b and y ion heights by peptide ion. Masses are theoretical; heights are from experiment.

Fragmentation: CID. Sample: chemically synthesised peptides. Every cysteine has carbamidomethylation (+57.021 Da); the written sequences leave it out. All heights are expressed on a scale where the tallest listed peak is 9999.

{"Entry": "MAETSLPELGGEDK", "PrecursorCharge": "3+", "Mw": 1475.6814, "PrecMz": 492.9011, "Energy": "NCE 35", "ions": [[422.706, 9999, "y8++"], [505.225, 4187, "y5+"], [633.291, 2210, "b6+"], [448.204, 1168, "y4+"], [618.309, 1100, "y6+"], [844.405, 817, "y8+"], [309.658, 781, "y6++"], [859.387, 437, "b8+"], [747.352, 425, "y7+"], [673.328, 244, "y13++"], [637.809, 227, "y12++"], [262.140, 206, "y2+"], [203.085, 159, "b2+"], [433.175, 131, "b4+"], [332.127, 97, "b3+"], [573.288, 89, "y11++"], [391.182, 85, "y3+"], [479.248, 52, "y9++"], [253.116, 48, "y5++"], [147.113, 46, "y1+"], [374.180, 44, "y7++"], [730.344, 27, "b7+"], [520.207, 17, "b5+"], [972.471, 2, "b9+"]]}

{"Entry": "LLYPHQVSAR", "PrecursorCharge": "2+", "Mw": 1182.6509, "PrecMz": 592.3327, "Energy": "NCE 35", "ions": [[794.427, 9999, "y7+"], [349.191, 8212, "y6++"], [397.717, 7192, "y7++"], [479.249, 6933, "y8++"], [560.315, 4477, "y5+"], [469.758, 3181, "b8++"], [957.490, 2019, "y8+"], [227.175, 1979, "b2+"], [535.791, 1211, "y9++"], [432.257, 1181, "y4+"], [390.239, 933, "b3+"], [697.374, 907, "y6+"], [1009.547, 567, "b9+"], [333.188, 499, "y3+"], [175.119, 468, "y1+"], [851.477, 407, "b7+"], [752.409, 400, "b6+"], [624.350, 330, "b5+"], [938.509, 253, "b8+"], [487.292, 244, "b4+"], [246.156, 140, "y2+"], [505.277, 124, "b9++"], [426.242, 33, "b7++"], [1070.574, 28, "y9+"], [280.661, 22, "y5++"]]}

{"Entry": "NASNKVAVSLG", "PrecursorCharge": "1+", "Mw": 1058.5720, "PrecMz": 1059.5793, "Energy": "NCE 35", "ions": [[984.547, 9999, "b10+"], [784.431, 8671, "b8+"], [614.326, 2697, "b6+"], [871.463, 2398, "b9+"], [685.363, 1789, "b7+"], [515.257, 572, "b5+"], [874.499, 441, "y9+"], [673.424, 357, "y7+"], [787.467, 353, "y8+"], [945.536, 136, "y10+"], [387.162, 105, "b4+"], [446.261, 64, "y5+"], [545.329, 10, "y6+"]]}

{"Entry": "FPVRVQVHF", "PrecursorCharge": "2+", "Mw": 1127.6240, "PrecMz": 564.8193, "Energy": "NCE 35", "ions": [[482.280, 9999, "b8++"], [491.285, 5546, "y8++"], [826.493, 4648, "b7+"], [303.145, 1401, "y2+"], [727.425, 1063, "b6+"], [963.552, 696, "b8+"], [344.197, 686, "b3+"], [530.272, 456, "y4+"], [166.086, 453, "y1+"], [500.298, 382, "b4+"], [402.214, 349, "y3+"], [599.366, 338, "b5+"], [364.216, 329, "b6++"], [884.510, 304, "y7+"], [442.759, 224, "y7++"], [785.442, 221, "y6+"], [629.341, 182, "y5+"], [413.750, 175, "b7++"], [300.187, 161, "b5++"], [393.224, 157, "y6++"], [245.128, 114, "b2+"], [981.563, 85, "y8+"], [315.174, 10, "y5++"]]}

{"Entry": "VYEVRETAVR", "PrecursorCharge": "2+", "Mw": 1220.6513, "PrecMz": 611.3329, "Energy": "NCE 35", "ions": [[415.746, 9999, "y7++"], [1047.547, 3852, "b9+"], [446.272, 2320, "y4+"], [575.315, 1721, "y5+"], [948.479, 1692, "b8+"], [776.394, 1390, "b6+"], [263.139, 738, "b2+"], [175.119, 672, "y1+"], [647.351, 653, "b5+"], [392.182, 610, "b3+"], [561.799, 463, "y9++"], [480.267, 444, "y8++"], [877.441, 327, "b7+"], [345.224, 320, "y3+"], [274.187, 239, "y2+"], [366.212, 220, "y6++"], [959.527, 133, "y8+"], [731.416, 130, "y6+"], [491.250, 112, "b4+"], [830.484, 82, "y7+"], [474.743, 39, "b8++"], [439.224, 37, "b7++"], [1122.590, 22, "y9+"], [288.161, 14, "y5++"], [324.179, 6, "b5++"]]}

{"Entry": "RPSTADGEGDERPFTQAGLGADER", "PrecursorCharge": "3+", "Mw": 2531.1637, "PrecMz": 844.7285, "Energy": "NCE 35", "ions": [[1115.012, 9999, "b22++"], [1115.460, 9999, "b11+"], [773.884, 9682, "y14++"], [986.417, 4912, "b10+"], [952.940, 4016, "y18++"], [628.305, 2673, "b6+"], [304.162, 2368, "y2+"], [814.369, 1299, "b8+"], [709.363, 1057, "y13++"], [859.908, 1027, "y16++"], [1140.012, 848, "y22++"], [1179.533, 751, "b23++"], [636.284, 673, "b12++"], [1261.617, 598, "y12+"], [788.390, 580, "y8+"], [717.353, 395, "y7+"], [1021.980, 359, "b20++"], [631.312, 268, "y12++"], [547.247, 258, "y5+"], [685.326, 256, "b7+"], [254.161, 244, "b2+"], [660.331, 243, "y6+"], [831.398, 226, "y15++"], [908.416, 212, "b17++"], [1045.972, 201, "y20++"], [1057.499, 172, "b21++"], [582.786, 169, "y11++"], [442.241, 161, "b4+"], [513.278, 148, "b5+"], [1010.454, 146, "y19++"], [343.167, 145, "b7++"], [558.234, 139, "b11++"], [1017.496, 127, "y10+"], [1096.496, 123, "y21++"], [993.469, 121, "b19++"], [871.390, 113, "b9+"], [436.199, 102, "b9++"], [509.252, 87, "y10++"], [916.448, 85, "y9+"], [1271.561, 82, "b12+"], [359.180, 81, "y7++"], [872.898, 80, "b16++"], [274.127, 69, "y5++"], [330.669, 65, "y6++"], [419.188, 61, "y3+"], [1417.718, 61, "y13+"], [490.226, 59, "y4+"], [1164.564, 46, "y11+"], [341.193, 44, "b3+"], [1546.761, 44, "y14+"], [1515.682, 43, "b14+"], [245.616, 32, "y4++"], [924.430, 24, "y17++"], [1904.873, 10, "y18+"], [1718.809, 7, "y16+"]]}

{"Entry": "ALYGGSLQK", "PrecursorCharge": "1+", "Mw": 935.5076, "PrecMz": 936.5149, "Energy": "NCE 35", "ions": [[752.394, 9999, "y7+"], [589.330, 8388, "y6+"], [790.409, 4445, "b8+"], [662.351, 2353, "b7+"], [532.309, 1891, "y5+"], [549.267, 1562, "b6+"], [388.255, 1461, "y3+"], [475.287, 1207, "y4+"], [865.478, 949, "y8+"], [275.171, 641, "y2+"], [405.213, 524, "b4+"], [462.235, 454, "b5+"], [348.192, 85, "b3+"]]}

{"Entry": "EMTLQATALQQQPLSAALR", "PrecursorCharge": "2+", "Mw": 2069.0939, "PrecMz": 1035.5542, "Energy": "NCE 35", "ions": [[727.446, 9999, "y7+"], [1111.622, 5737, "y10+"], [855.505, 5576, "y8+"], [983.563, 4711, "y9+"], [1224.706, 4350, "y11+"], [1343.662, 3772, "b12+"], [1295.743, 2320, "y12+"], [1396.791, 2163, "y13+"], [1215.604, 2001, "b11+"], [959.487, 1672, "b9+"], [1467.828, 1488, "y14+"], [517.309, 1301, "y5+"], [1087.545, 1252, "b10+"], [846.403, 1218, "b8+"], [430.277, 822, "y4+"], [1553.799, 670, "b14+"], [359.240, 644, "y3+"], [1595.886, 558, "y15+"], [674.318, 471, "b6+"], [798.447, 467, "y15++"], [1711.868, 454, "b16+"], [1640.831, 448, "b15+"], [1895.990, 419, "b18+"], [775.365, 363, "b7+"], [1782.906, 357, "b17+"], [603.281, 191, "b5+"], [630.393, 152, "y6+"], [1440.715, 133, "b13+"], [475.222, 79, "b4+"], [971.033, 54, "y18++"], [362.138, 49, "b3+"], [288.203, 40, "y2+"], [492.285, 33, "y9++"], [1708.970, 31, "y16+"], [1810.018, 23, "y17+"], [734.418, 15, "y14++"], [556.315, 12, "y10++"], [648.375, 5, "y12++"]]}